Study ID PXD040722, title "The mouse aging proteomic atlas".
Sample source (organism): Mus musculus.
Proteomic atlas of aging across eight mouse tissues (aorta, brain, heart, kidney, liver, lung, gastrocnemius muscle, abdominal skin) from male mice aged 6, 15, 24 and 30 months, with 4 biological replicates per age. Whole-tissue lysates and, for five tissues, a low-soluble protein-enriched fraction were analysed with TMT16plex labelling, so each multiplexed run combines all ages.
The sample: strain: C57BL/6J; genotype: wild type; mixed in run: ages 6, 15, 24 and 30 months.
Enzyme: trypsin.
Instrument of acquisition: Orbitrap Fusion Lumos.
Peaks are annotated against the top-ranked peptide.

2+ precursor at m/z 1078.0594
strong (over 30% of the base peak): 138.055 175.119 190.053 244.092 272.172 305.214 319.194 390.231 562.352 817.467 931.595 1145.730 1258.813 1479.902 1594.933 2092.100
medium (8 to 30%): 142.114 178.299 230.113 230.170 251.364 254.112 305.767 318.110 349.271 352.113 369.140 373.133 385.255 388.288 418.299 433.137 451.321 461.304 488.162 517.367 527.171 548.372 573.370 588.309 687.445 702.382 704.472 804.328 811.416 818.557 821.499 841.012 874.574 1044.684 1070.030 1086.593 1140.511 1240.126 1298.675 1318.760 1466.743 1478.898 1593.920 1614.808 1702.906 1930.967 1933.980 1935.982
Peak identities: 175.119 y1 +R | 272.172 y2 +P | 704.472 y3 +K(tmtpro) | 931.595 y5 +NI | 1044.684 y6 +L | 1145.730 y7 +T | 573.370 y7++ | 1258.813 y8 +I | 1478.898 y10 +GY | 1593.920 y11 +D | 190.053 b1 +(ac)-M(ox) | 318.110 b2 +Q | 433.137 b3 +D | 687.445 y3-NH3 | 254.112 b2-CH4SO | 369.140 b3-CH4SO | 373.133 int(QDE) | 488.162 int(QDED) | 305.214 whole tag
Suggested sequence: (ac)-M(ox)QDEDGYITLNIK(tmtpro)PR
Estimated probability: 99%
Chemical formula: C87[13C]7H152N22[15N]2O31S
Monoisotopic mass: 2154.0952 Da
Precursor mass error: +4.2 ppm
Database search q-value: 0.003
From protein: C-type lectin domain family 1 member B (Clec1b, Q9JL99)
Location: 1-15
Stretches of unproven order: G6-Y7, N11-I12